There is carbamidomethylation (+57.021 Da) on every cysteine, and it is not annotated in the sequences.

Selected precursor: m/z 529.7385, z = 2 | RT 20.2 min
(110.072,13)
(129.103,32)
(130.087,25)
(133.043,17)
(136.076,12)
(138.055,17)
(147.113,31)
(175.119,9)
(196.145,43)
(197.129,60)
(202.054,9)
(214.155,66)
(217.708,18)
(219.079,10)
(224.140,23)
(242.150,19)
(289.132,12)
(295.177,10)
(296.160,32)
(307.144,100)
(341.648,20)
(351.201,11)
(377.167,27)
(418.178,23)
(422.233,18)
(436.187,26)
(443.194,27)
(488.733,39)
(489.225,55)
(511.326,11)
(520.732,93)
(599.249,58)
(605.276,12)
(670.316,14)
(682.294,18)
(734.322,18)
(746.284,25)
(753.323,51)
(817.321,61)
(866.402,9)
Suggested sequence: QLAM[Oxidation]YECK, almost certain, 99%
Mods: oxidation on M4 | Molecular formula: C44H71N11O15S2 | Calculated monoisotopic mass: 1057.4573 Da | Precursor mass error: +4.9 ppm | Share of listed intensity explained: 67% | Bonds covered: 6 of 7 | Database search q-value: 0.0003 | Protein's organism: Homo sapiens
Peak identities: 129.103 = y1-H2O; 130.087 = y1-NH3; 133.043 = C(cam) immonium; 136.076 = Y immonium; 147.113 = y1; 214.155 = a2; 219.079 = internal AM[Oxidation]; 224.140 = b2-H2O; 242.150 = b2; 289.132 = y2-H2O; 295.177 = b3-H2O; 296.160 = b3-NH3; 307.144 = y2; 418.178 = y3-H2O; 436.187 = y3; 443.194 = b4-NH3; 520.732 = prec-H2O²⁺; 599.249 = y4; 605.276 = b5-H2O; 734.322 = b6-H2O; 746.284 = y5; 753.323 = y6-CH4SO; 817.321 = y6

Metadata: Source species: Homo sapiens. The digesting enzyme was trypsin. The spectra come from Q Exactive, and fragmentation was by HCD.